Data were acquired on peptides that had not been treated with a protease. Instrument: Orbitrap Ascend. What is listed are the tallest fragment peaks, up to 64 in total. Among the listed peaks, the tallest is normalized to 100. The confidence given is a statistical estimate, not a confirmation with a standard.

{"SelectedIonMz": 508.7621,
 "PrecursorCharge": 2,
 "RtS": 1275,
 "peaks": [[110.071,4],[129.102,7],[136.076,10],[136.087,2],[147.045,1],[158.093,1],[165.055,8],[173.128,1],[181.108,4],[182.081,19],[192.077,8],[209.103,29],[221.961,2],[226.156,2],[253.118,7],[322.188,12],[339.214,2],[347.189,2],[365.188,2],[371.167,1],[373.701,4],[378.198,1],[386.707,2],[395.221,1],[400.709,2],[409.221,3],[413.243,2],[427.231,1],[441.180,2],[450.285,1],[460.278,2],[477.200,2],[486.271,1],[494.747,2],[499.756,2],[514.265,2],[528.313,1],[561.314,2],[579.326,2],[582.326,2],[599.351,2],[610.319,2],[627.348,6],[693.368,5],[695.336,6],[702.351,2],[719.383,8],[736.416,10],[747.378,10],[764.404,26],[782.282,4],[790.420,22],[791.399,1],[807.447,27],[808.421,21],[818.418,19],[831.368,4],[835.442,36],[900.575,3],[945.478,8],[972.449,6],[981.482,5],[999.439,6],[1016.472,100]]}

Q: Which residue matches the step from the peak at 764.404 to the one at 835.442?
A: Here the gap is 71.038, a match for alanine (A) with its residue mass of 71.037.

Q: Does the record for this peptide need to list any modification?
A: No, none to report.

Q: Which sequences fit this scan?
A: AHLKENAAY
Probability correct: 99%

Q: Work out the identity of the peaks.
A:
* 110.07 = H immonium
* 136.08 = Y immonium
* 181.11 = a2
* 182.08 = y1
* 209.10 = b2
* 253.12 = y2
* 322.19 = b3
* 347.19 = b6²⁺
* 373.70 = b7-H2O²⁺
* 409.22 = b8-H2O²⁺
* 450.29 = b4
* 499.76 = parent-H2O²⁺
* 561.31 = b5-H2O
* 579.33 = b5
* 693.37 = b6
* 695.34 = y6
* 736.42 = a7
* 747.38 = b7-NH3
* 764.40 = b7
* 791.40 = y7-NH3
* 807.45 = a8
* 808.42 = y7
* 818.42 = b8-NH3
* 835.44 = b8
* 945.48 = y8

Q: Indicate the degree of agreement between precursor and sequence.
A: Using the theoretical m/z of 508.7616, one obtains an error of +0.9 ppm.

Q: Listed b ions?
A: b2, b3, b4, b5, b6, b7 and b8.

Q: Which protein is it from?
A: Plectin (PLEC, Q15149), residues 853 to 861.